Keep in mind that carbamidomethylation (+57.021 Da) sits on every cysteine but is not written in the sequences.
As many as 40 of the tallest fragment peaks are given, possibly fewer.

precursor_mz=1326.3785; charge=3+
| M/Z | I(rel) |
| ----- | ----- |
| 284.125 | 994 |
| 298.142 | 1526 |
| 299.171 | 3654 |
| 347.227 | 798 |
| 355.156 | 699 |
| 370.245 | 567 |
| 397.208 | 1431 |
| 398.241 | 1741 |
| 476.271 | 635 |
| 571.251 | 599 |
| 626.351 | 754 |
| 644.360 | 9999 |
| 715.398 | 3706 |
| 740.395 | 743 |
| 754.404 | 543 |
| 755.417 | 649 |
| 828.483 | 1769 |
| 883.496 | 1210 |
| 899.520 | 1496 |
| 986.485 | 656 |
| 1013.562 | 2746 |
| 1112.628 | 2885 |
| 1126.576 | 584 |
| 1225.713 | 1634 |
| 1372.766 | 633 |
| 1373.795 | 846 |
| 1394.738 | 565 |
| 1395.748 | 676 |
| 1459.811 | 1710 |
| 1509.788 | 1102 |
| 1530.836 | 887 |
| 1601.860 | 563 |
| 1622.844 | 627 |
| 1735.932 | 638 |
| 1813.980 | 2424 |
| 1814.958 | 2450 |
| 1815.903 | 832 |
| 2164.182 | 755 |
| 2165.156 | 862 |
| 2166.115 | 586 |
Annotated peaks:
| m/z | ion |
|---|---|
| 347.227 | y3+ |
| 476.271 | y4+ |
| 644.360 | y6+ |
| 715.398 | y7+ |
| 828.483 | y8+ |
| 899.520 | y9+ |
| 1013.562 | y10+ |
| 1112.628 | y11+ |
| 1225.713 | y12+ |
| 1372.766 | y13+ |
| 1459.811 | y14+ |
| 1530.836 | y15+ |
| 1601.860 | y16+ |
| 1813.980 | y18+ |
| 299.171 | b3+ |
| 398.241 | b4+ |
| 740.395 | b7+ |
| 1394.738 | b13+ |
| 1509.788 | b14+ |
| 1622.844 | b15+ |
| 1735.932 | b16+ |
| 626.351 | y6-H2O+ |
| 370.245 | a4+ |
| 284.125 | int PDA |
| 298.142 | int PAE |
| 397.208 | int PAEV |
| 1395.748 | b13+ M+1 |
Peptide: VQAVVNELQGEKVDIIQWNPDAASFIVNALAPAEVTK
Assignment confidence: very high
Other candidates: nothing close
Formula: C179H286N46O56
Explained intensity: 81%
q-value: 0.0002

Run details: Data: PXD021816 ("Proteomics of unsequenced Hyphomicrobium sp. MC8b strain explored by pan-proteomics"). This sample is of Hyphomicrobium sp. MC8b origin. Protein digestion was performed with trypsin. Instrument = Q Exactive HF.